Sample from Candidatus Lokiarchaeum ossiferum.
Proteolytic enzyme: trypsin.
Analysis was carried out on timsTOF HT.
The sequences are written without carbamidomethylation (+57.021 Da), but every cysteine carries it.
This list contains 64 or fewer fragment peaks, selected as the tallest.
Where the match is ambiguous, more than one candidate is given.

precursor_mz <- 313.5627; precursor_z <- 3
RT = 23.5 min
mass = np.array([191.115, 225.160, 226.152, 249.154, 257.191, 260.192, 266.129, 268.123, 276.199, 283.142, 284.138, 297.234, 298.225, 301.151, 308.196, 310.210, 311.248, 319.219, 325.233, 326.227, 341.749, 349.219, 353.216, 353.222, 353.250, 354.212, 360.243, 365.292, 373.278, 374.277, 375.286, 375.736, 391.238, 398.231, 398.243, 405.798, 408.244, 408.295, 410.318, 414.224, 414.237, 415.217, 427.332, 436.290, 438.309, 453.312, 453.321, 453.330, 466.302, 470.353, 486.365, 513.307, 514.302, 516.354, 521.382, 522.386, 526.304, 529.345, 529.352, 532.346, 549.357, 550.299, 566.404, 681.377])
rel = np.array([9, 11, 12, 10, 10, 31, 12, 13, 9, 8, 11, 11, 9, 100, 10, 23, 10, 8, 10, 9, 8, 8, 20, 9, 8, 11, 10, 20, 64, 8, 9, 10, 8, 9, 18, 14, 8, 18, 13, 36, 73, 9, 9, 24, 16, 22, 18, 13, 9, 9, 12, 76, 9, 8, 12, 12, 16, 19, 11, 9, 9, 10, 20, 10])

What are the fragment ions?
260.19 → y(2)
341.75 → y(6)^2
373.28 → y(3)
405.80 → y(7)^2
436.29 → b(4)-NH3
453.32 → b(4)
486.37 → y(4)
566.40 → b(5)

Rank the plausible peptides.
KKPVILLK [high]